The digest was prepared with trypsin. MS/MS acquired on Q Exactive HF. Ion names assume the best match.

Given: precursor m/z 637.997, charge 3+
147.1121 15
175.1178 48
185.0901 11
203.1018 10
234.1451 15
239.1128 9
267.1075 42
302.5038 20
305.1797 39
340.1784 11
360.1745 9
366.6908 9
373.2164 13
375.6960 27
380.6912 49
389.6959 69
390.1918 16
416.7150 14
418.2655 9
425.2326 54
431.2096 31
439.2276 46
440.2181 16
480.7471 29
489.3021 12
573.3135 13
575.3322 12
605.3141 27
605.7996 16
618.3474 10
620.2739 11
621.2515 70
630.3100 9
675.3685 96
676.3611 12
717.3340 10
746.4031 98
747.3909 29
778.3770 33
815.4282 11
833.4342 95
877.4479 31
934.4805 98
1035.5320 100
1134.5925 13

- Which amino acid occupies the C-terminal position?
  The residue is lysine (K).

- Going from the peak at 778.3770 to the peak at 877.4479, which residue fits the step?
  A residue mass of 99.0684, that of valine (V), matches the observed gap of 99.0709.

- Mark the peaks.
  * 147.1121 = y1
* 185.0901 = internal-TT-H2O
* 203.1018 = internal-TT
* 234.1451 = y2
* 239.1128 = a2
* 267.1075 = b2
* 305.1797 = y3
* 380.6912 = b8-H2O++
* 389.6959 = b8++
* 418.2655 = y4
* 439.2276 = b9++
* 480.7471 = b10-H2O++
* 489.3021 = y5
* 618.3474 = y6
* 675.3685 = y7
* 746.4031 = y8
* 778.3770 = b8
* 815.4282 = y9-H2O
* 833.4342 = y9
* 877.4479 = b9
* 934.4805 = y10
* 1035.5320 = y11
* 1134.5925 = y12

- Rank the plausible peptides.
  * HEKPGSAAVTTSAGEAIASK [very high, 99%]

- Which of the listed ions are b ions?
  b2, b8 and b9.

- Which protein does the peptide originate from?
  Uncharacterized protein (A0A7M7Q8T5), residues 46 to 65; number of other genes with the same peptide: 1.

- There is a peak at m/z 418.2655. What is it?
  m/z 418.2655 corresponds to y4, i.e. the last 4 residues (IASK), charge 1+.